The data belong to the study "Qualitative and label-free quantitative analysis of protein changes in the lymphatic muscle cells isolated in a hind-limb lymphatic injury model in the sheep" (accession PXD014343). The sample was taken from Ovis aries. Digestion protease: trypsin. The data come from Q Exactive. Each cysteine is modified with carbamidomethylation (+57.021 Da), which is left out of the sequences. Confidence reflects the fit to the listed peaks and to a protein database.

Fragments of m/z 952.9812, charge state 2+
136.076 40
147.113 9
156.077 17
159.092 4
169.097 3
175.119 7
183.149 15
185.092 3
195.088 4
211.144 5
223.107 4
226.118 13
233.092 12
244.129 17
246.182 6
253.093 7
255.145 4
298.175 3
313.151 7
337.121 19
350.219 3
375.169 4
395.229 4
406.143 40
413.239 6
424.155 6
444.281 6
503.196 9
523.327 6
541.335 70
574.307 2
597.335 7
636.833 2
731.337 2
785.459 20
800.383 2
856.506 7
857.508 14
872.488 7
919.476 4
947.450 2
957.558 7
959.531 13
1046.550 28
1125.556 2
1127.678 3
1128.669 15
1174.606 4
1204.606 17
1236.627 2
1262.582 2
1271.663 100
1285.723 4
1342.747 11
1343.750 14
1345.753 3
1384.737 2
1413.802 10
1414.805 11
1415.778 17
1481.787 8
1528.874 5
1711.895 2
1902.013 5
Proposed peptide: (+42.01)-MYSPIPQSSSPFPPTVK (near certain, 99%)
Theoretical neutral mass: 1903.9390 Da | Precursor mass error: +4.6 ppm | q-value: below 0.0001 | Stretches of unproven order: M1-Y2, P11-F12, P14-T15
Peak annotations:
136.076 → imm Y
147.113 → y1
183.149 → internal PI-CO
185.092 → internal SP
211.144 → internal PI
226.118 → internal PQ
246.182 → y2
298.175 → internal SPI
313.151 → internal PQS
337.121 → b2
395.229 → internal SPIP
406.143 → b3-H2O
424.155 → b3
444.281 → y4
503.196 → b4-H2O
523.327 → y5-H2O
541.335 → y5
731.337 → b6
785.459 → y7
872.488 → y8
959.531 → y9
1046.550 → y10
1174.606 → y11
1271.663 → y12
1384.737 → y13
1481.787 → y14